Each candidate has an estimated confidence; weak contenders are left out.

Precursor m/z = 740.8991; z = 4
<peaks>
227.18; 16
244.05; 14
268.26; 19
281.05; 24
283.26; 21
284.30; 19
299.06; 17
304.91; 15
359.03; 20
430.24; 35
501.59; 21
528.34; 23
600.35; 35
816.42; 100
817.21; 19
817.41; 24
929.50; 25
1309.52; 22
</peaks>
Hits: {"IITTVLQVISNVIDYNMNISEAVSAPR": "60%"}
Observed mass: 2959.567 Da
Labelled peaks: 430.24 (y4) | 600.35 (y6 +AV) | 816.42 (y8 +SE) | 929.50 (y9 +I) | 227.18 (b2 +II) | 528.34 (b5 +TTV)

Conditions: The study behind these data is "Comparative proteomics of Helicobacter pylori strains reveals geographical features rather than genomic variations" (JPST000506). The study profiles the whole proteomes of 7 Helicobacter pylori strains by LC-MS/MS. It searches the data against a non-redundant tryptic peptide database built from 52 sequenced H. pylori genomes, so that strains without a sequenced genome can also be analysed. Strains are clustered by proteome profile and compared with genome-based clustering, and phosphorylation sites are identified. Recorded for this sample: organism: Helicobacter pylori. Proteins were cut into peptides with trypsin.